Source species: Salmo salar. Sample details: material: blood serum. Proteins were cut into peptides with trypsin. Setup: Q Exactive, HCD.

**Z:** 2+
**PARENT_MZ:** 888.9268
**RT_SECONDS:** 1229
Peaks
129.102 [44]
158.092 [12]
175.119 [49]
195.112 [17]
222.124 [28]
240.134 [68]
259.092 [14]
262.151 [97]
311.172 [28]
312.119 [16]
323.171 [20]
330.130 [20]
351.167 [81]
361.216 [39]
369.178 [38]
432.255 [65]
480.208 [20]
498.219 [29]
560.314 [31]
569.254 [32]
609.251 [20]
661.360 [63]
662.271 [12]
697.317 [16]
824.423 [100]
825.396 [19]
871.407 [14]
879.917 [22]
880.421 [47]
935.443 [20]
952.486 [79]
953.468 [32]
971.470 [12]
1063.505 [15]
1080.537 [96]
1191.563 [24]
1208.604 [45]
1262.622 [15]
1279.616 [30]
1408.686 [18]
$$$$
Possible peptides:
* (-17.03)-QKEEAQQQYTQAVSR (almost certain, 99%)
Modified residues: cyclisation to pyroglutamate on the N-terminus | Calculated monoisotopic mass: 1775.8438 Da | Explained intensity: 85% | Precursor neutral mass: 1775.839 Da | Order not shown by the fragments: Q1-K2
Peaks accounted for:
* 158.092 = y1-NH3
* 175.119 = y1
* 222.124 = b2-H2O
* 240.134 = b2
* 259.092 = int. EE
* 262.151 = y2
* 312.119 = int. EEA-H2O
* 330.130 = int. EEA
* 351.167 = b3-H2O
* 361.216 = y3
* 369.178 = b3
* 432.255 = y4
* 480.208 = b4-H2O
* 498.219 = b4
* 560.314 = y5
* 569.254 = b5
* 661.360 = y6
* 697.317 = b6
* 824.423 = y7
* 879.917 = p-H2O²⁺
* 880.421 = p-NH3²⁺
* 935.443 = y8-NH3
* 952.486 = y8
* 1063.505 = y9-NH3
* 1080.537 = y9
* 1191.563 = y10-NH3
* 1208.604 = y10
* 1262.622 = y11-NH3
* 1279.616 = y11
* 1408.686 = y12